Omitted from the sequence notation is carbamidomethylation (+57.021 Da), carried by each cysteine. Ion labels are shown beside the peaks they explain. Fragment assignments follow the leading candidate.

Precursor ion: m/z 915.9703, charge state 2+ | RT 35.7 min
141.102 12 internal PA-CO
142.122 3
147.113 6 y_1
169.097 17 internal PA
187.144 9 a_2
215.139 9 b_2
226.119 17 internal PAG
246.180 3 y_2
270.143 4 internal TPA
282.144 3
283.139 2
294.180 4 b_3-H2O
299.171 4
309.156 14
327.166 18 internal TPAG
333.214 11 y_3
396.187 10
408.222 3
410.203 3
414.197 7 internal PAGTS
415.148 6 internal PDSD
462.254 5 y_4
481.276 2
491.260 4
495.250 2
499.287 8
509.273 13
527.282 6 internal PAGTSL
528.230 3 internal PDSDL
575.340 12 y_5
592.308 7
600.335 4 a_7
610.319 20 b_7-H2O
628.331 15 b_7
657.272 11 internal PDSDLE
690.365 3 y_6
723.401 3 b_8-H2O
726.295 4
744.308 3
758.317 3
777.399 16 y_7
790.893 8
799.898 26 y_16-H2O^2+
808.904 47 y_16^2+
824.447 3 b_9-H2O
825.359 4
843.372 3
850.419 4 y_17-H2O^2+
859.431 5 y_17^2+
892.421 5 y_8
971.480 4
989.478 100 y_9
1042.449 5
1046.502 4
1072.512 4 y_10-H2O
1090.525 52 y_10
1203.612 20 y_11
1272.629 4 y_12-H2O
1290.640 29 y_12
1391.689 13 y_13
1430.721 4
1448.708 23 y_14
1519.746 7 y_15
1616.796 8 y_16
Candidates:
  ITPAGTSLTPDSDLESVK, very strong, 99%
Molecular formula: C78H131N19O31
Precursor error: +0.1 ppm
Matched intensity: 82%
Backbone bonds with an ion: 17 of 17
Measured neutral mass: 1829.926 Da

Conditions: Note that fragmentation was by HCD. The peptides are synthetic standards.